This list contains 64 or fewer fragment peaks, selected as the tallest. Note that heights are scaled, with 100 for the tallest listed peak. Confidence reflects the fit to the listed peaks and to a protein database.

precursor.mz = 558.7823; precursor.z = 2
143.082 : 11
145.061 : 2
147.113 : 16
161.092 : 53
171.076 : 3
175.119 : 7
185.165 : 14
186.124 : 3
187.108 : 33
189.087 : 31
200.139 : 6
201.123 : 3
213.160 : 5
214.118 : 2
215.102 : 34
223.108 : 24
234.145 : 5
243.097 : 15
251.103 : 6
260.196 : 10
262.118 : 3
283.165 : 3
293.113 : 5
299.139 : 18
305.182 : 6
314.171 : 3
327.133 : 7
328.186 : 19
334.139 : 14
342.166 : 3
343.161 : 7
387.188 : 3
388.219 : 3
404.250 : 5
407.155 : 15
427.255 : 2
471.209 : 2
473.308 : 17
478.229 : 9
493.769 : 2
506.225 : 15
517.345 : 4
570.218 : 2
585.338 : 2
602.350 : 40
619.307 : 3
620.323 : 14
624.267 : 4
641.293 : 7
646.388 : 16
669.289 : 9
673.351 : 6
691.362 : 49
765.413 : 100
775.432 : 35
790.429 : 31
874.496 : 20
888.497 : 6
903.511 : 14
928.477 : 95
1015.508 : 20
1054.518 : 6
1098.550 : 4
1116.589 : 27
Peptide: TSYYENVIK (very strong, 99%)
Modified residues: none; Elemental formula: C51H77N11O17; Error: +0.1 ppm; Intensity explained: 55%; Protein's organism: Mus musculus; Residues the ladder does not order: N6-V7
What each peak is: 147.113: y1, 161.092: a2, 171.076: b2-H2O, 185.165: internal-VI-CO, 186.124: internal-NV-CO, 189.087: b2, 213.160: internal-VI, 214.118: internal-NV, 223.108: internal-SY-CO, 251.103: internal-SY, 260.196: y2, 293.113: internal-YE, 299.139: internal-YY-CO, 327.133: internal-YY, 334.139: b3-H2O, 343.161: internal-ENV, 407.155: internal-YEN, 473.308: y4, 506.225: internal-YENV, 570.218: internal-YYEN, 602.350: y5, 765.413: y6, 928.477: y7, 1015.508: y8

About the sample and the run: The sample originates from Mus musculus. The study identifies RNA sequence elements in mouse 3′ UTRs that direct transcripts to neurites, using a massively parallel reporter assay in neuronal cell lines. Proteins binding the identified localization elements were found by pull-down with desthiobiotinylated RNA probes from lysates of differentiated CAD or N2a cells, followed by LC-MS/MS. Sample details: material: RNA pull-down eluate from differentiated neuronal cell lysate; extract: desthiobiotinylated RNA affinity purification. Digestion was done with trypsin. Tandem mass spectra were obtained on Q Exactive HF. The peak lists were processed by MaxQuant, which moves fragments of known charge to their 1+ m/z.